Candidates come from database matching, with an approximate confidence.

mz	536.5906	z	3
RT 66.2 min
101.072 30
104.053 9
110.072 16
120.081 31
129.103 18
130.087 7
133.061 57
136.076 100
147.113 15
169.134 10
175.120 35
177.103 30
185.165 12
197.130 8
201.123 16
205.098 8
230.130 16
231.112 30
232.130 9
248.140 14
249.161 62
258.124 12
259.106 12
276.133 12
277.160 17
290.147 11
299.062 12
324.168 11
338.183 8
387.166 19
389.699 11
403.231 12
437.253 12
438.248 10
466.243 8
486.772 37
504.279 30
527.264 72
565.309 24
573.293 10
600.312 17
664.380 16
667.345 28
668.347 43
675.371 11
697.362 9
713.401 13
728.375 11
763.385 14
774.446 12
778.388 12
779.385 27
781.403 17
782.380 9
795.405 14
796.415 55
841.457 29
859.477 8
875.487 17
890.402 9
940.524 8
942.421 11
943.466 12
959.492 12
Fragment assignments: 147.113 y1+ +K, 890.402 y7+, 600.312 y10++ +PVI, 205.098 b2+ +GF, 129.103 y1-H2O+, 130.087 y1-NH3+, 177.103 a2+, 101.072 immonium Q, 104.053 immonium M, 110.072 immonium H, 120.081 immonium F
Potential peptides:
* GFM(+15.99)GPVIHEQSFDK 0.90
PTMs: oxidation on M3
Elemental formula: C72H106N18O22S
Intensity explained: 15%
Bond coverage: 4 of 13
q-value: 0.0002
Neutral mass: 1606.750 Da

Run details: Protease for the digest: trypsin. Precursors were fragmented using HCD.